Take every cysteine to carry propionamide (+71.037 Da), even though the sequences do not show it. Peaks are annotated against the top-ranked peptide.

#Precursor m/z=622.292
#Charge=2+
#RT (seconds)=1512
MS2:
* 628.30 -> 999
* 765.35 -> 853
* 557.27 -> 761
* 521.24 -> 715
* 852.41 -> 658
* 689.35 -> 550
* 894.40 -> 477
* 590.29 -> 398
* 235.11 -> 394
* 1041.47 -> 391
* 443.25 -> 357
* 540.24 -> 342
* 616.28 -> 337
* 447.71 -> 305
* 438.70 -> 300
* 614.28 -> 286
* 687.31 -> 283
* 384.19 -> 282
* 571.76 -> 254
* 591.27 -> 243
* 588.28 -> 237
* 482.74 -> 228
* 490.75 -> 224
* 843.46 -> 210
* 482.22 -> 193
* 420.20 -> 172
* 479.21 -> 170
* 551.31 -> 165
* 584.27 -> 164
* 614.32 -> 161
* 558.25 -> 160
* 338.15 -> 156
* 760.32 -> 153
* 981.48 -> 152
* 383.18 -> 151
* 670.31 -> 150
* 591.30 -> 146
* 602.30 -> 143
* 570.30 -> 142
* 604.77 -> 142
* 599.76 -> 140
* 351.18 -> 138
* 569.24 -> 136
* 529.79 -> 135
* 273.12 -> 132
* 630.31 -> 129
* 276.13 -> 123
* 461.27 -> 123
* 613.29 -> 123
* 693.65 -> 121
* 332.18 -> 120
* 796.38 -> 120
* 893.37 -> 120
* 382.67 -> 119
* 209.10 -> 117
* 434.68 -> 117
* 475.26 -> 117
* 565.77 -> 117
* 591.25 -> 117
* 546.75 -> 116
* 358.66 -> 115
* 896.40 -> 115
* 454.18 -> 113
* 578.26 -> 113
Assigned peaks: 420.20 (y3 +NMR), 557.27 (y4 +H), 628.30 (y5 +A), 765.35 (y6 +H), 383.18 (y6^2), 894.40 (y7 +E), 447.71 (y7^2), 1041.47 (y8 +F), 521.24 (y8^2), 571.76 (y9^2 +T), 479.21 (b4), 616.28 (b5 +H), 687.31 (b6 +A), 540.24 (y4-NH3), 438.70 (y7-H2O^2), 588.28 (a5), 613.29 (precursor-H2O^2)
Peptide call: TTFEHAHNMR [0.99]
Modifications: none; Calculated monoisotopic mass: 1242.5564 Da; Share of listed intensity explained: 44%; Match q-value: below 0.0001; Protein: Elongation factor 2 (EEF2, P13639); Protein positions: 486-495; Cleavage: one end was not made by the enzyme

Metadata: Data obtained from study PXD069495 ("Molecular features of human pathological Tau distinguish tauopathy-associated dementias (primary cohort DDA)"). Source species: Homo sapiens. Cortex homogenised, sarkosyl-insoluble fraction isolated by ultracentrifugation, FASP trypsin digestion with acrylamide alkylation, C18 desalting; nanoElute C18 90 min gradient on timsTOF Pro in DDA-PASEF mode. Sample conditions: material: cerebral cortex; clinical group: Alzheimer disease; extract: sarkosyl-insoluble fraction. Digestion was done with trypsin. These spectra were measured on timsTOF Pro.